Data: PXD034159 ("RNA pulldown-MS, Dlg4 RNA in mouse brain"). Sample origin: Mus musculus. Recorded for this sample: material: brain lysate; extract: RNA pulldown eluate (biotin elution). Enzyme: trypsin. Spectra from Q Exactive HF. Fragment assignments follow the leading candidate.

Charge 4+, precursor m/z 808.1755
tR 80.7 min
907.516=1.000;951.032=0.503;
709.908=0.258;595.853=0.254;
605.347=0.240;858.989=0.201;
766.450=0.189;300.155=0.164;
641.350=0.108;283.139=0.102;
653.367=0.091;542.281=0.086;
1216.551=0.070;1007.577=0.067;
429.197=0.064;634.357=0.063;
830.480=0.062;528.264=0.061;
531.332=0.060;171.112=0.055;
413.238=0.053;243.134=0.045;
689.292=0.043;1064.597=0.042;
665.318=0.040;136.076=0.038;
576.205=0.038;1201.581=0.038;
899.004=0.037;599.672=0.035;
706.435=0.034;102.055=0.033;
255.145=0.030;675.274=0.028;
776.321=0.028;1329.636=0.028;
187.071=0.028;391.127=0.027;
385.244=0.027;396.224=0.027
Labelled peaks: y9++ 531.33; y10++ 595.85; y11++ 653.37; y12++ 709.91; y13++ 766.45; y14++ 830.48; y15++ 858.99; y16++ 907.52; y16+++ 605.35; y17++ 951.03; y17+++ 634.36; y18++ 1007.58; y19++ 1064.60; b2 171.11; b3 300.16; b4 413.24; b5 542.28; b6 641.35; b11 1216.55; b12 1329.64; y2-NH3 255.15; y16-NH3++ 899.00; a4 385.24; int. GE 187.07; int. EL 243.13; int. PGQ 283.14; int. M[+15.9949]EN 391.13; int. PGQI 396.22; int. GELE 429.20; imm E 102.06
First choice: IGELEVGQM[+15.9949]ENISPGQIIDEPIRPVNIPR
Confidence in the match: 99%
Close rivals: none
Mods: oxidation on M9
Formula: C140H233N39O46S
Theoretical neutral mass: 3228.6813 Da
Intensity explained: 91%
Cleavages seen: 16 of 28
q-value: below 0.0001
Organism: Mus musculus
Neutral mass: 3228.673 Da
Residues the ladder does not order: I1-G2, G7-E10, P21-R29